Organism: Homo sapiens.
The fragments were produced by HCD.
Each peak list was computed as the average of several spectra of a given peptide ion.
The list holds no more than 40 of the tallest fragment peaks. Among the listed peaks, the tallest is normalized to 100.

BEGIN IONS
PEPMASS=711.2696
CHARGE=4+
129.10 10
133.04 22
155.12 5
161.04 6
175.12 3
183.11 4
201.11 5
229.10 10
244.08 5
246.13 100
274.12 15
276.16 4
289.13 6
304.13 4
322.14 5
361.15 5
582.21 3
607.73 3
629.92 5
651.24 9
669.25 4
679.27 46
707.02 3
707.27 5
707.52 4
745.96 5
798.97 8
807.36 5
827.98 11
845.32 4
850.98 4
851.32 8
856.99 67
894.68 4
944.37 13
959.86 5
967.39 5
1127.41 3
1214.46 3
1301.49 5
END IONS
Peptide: C[+57.0215]ISSC[+57.0215]C[+57.0215]RPSC[+57.0215]C[+57.0215]ISSC[+57.0215]C[+57.0215]KPSC[+57.0215]C[+57.0215]R, probability 99%
Bonds covered: 13 of 21
Protein: Keratin-associated protein 4-3 (KRTAP4-3, Q9BYR4)
Taxon: Homo sapiens
Residues the ladder does not order: C5-R7, P8-I12, S19-C21
Identified fragments:
a1+	133.04
y1+	175.12
a2+	246.13
b2+	274.12
internal C[+57.0215]K	289.13
b3+	361.15
y4+	582.21
y9++	607.73
y10++	651.24
y5+	679.27
precursor-NH3++++	707.02
precursor-NH3++++ 13C	707.27
precursor-NH3++++ 13C2	707.52
y18+++	798.97
y6+	807.36
y19+++	827.98
y20+++	856.99
y21+++	894.68
y15++	959.86
y7+	967.39
y8+	1127.41
y9+	1214.46
y10+	1301.49